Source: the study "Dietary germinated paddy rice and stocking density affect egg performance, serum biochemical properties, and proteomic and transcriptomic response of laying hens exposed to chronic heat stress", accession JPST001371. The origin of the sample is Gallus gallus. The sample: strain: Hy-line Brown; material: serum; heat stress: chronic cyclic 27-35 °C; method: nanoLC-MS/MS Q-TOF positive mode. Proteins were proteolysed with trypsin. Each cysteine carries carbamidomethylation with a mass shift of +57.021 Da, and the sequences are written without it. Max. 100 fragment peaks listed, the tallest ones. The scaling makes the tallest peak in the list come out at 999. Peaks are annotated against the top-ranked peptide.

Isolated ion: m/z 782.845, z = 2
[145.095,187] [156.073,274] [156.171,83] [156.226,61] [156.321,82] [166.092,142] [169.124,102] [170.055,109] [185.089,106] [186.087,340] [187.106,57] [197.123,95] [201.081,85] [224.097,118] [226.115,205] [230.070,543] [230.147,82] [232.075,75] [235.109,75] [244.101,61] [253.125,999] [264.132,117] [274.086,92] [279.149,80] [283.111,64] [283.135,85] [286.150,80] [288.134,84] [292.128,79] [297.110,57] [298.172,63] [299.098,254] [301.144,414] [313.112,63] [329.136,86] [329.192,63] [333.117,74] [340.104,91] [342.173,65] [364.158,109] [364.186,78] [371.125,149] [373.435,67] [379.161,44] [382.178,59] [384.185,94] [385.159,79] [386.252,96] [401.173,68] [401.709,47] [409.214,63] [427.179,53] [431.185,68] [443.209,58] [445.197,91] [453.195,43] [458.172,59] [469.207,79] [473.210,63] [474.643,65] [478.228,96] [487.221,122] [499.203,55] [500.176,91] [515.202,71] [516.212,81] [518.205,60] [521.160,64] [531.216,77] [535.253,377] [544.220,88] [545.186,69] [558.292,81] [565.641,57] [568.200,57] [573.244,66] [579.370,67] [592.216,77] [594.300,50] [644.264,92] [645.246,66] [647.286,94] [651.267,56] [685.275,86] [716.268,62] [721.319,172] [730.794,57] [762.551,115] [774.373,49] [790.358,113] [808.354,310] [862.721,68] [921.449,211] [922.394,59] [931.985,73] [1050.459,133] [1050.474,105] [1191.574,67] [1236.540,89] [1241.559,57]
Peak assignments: {"y(1)+": 156.073, "y(2)+": 253.125, "y(4)+": 478.228, "y(5)+": 535.253, "y(7)+": 721.319, "y(8)+": 808.354, "y(9)+": 921.449, "y(10)+": 1050.474, "y(11)+": 1236.540, "b(3)+": 230.070, "b(4)+": 329.136, "b(5)+": 515.202, "b(6)+": 644.264, "y(3)-NH3+": 364.158, "y(6)-NH3+": 647.286, "y(8)-H2O+": 790.358, "a(4)+": 301.144, "a(5)+": 487.221, "internal-GPQ": 283.135, "internal-DVW": 401.173}
Candidate: GGDVWEISGEGPQPH (0.99)
Formula: C68H97N19O24; Share of listed intensity explained: 40%; Bond coverage: 10 of 14; Taxon: Gallus gallus; Precursor neutral mass: 1563.675 Da